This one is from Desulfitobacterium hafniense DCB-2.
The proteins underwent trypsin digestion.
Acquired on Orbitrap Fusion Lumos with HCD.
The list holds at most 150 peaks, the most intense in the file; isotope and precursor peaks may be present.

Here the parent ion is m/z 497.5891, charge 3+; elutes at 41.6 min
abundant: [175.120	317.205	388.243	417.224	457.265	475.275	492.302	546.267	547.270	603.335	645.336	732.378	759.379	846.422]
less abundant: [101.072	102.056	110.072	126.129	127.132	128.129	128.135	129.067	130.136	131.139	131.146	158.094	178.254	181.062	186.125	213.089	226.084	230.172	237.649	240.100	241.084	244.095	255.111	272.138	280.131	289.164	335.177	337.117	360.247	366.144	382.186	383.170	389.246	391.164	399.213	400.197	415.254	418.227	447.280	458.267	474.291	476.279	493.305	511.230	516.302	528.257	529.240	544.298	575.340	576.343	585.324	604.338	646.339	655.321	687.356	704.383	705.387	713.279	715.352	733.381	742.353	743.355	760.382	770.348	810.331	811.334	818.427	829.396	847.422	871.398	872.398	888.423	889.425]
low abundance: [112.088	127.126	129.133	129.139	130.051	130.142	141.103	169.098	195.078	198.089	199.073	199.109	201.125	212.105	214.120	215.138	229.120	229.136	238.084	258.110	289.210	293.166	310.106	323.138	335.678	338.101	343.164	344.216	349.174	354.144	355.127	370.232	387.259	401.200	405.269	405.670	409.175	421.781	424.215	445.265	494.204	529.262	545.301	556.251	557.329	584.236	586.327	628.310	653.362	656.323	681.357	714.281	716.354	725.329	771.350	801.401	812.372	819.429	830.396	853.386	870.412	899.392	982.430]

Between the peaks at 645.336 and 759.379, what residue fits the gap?
The distance between the peaks is 114.043, which fits the residue mass of asparagine (N), 114.043.

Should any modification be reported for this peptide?
Yes; a TMT 6/10/11-plex tag on the N-terminus.

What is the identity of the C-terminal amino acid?
Arginine, R.

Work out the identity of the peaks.
175.120 [y1 +R], 289.164 [y2 +N], 417.224 [y3 +Q], 546.267 [y4 +E], 645.336 [y5 +V], 759.379 [y6 +N], 888.423 [y7 +E], 317.205 [b1 +(tmt)-S], 388.243 [b2 +A], 475.275 [b3 +S], 603.335 [b4 +Q], 732.378 [b5 +E], 846.422 [b6 +N], 158.094 [y1-NH3], 272.138 [y2-NH3], 399.213 [y3-H2O], 400.197 [y3-NH3], 528.257 [y4-H2O], 529.240 [y4-NH3], 628.310 [y5-NH3], 742.353 [y6-NH3], 870.412 [y7-H2O], 871.398 [y7-NH3], 370.232 [b2-H2O], 457.265 [b3-H2O], 585.324 [b4-H2O], 715.352 [b5-NH3], 829.396 [b6-NH3], 289.210 [a1], 360.247 [a2], 447.280 [a3], 575.340 [a4], 704.383 [a5], 818.427 [a6], 186.125 [int NV-CO], 201.125 [int VE-CO], 214.120 [int NV], 226.084 [int EN-H2O], 229.120 [int VE], 240.100 [int QE-H2O], 244.095 [int EN], 258.110 [int QE], 343.164 [int ENV], 101.072 [imm(Q)], 102.056 [imm(E)], 112.088 [imm(R-NH3)], 230.172 [whole tag], 126.129 [reporter], 127.126 [reporter], 127.132 [reporter], 128.129 [reporter], 128.135 [reporter], 129.133 [reporter], 129.139 [reporter], 130.136 [reporter], 130.142 [reporter], 131.139 [reporter], 131.146 [reporter], 389.246 [b2 iso1], 401.200 [y3-NH3 iso1], 418.227 [y3 iso1], 458.267 [b3-H2O iso1], 476.279 [b3 iso1], 529.262 [y4-H2O iso1], 547.270 [y4 iso1], 576.343 [a4 iso1], 586.327 [b4-H2O iso1], 604.338 [b4 iso1], 646.339 [y5 iso1], 705.387 [a5 iso1], 716.354 [b5-NH3 iso1], 733.381 [b5 iso1], 743.355 [y6-NH3 iso1], 760.382 [y6 iso1], 819.429 [a6 iso1], 830.396 [b6-NH3 iso1], 847.422 [b6 iso1], 872.398 [y7-NH3 iso1], 889.425 [y7 iso1]

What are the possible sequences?
(tmt)-SASQENVEQNR
How sure: high
Could also be: none found

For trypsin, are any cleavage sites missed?
No, none.